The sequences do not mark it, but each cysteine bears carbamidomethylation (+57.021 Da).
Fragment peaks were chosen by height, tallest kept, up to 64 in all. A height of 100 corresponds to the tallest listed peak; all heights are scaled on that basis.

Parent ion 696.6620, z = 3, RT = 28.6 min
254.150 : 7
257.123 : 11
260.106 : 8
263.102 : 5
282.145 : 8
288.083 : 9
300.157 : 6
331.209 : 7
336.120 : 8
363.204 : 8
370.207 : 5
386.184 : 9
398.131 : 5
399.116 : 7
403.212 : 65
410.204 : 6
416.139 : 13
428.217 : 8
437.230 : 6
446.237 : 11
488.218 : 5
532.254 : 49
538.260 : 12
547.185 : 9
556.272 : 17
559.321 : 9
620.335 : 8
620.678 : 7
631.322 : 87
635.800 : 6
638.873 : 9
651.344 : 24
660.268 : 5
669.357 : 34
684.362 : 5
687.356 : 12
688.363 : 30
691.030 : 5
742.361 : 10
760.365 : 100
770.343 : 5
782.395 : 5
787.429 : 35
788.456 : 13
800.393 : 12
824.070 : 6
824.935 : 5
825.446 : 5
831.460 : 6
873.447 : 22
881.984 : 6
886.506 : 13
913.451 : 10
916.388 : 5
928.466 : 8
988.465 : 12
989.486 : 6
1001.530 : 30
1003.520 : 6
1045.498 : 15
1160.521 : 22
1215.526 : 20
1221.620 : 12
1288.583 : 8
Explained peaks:
403.212	y3
532.254	y4
631.322	y5
760.365	y6
873.447	y7
437.230	y7²⁺
988.465	y8
1045.498	y9
1160.521	y10
1288.583	y11
300.157	b3
428.217	b4
556.272	b5
669.357	b6
800.393	b7
928.466	b8
1215.526	b11
386.184	y3-NH3
742.361	y6-H2O
282.145	b3-H2O
410.204	b4-H2O
538.260	b5-H2O
651.344	b6-H2O
782.395	b7-H2O
257.123	int. QQ
260.106	int. MQ
288.083	int. DGD
370.207	int. QQL
416.139	int. QDGD
488.218	int. LMQD
Candidate: EAVQQLMQDGDIEVEPMR
Confidence: near certain, 99%
Other contenders: n/a
Precursor neutral mass: 2086.964 Da
Looks chimeric with: GLGYDVVEIDVGR/2 at m/z 696.36, with y3 331.209, y4 446.237, y5 559.321, y6 688.363, y7 787.429, y9 1001.530

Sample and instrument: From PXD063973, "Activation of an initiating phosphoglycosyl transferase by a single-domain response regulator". The biological material was derived from Myxococcus xanthus DK 1622. Experimental condition: strain: DK1622 background; material: cells. Protein cleavage by trypsin. Acquired on Orbitrap Exploris 480 with HCD.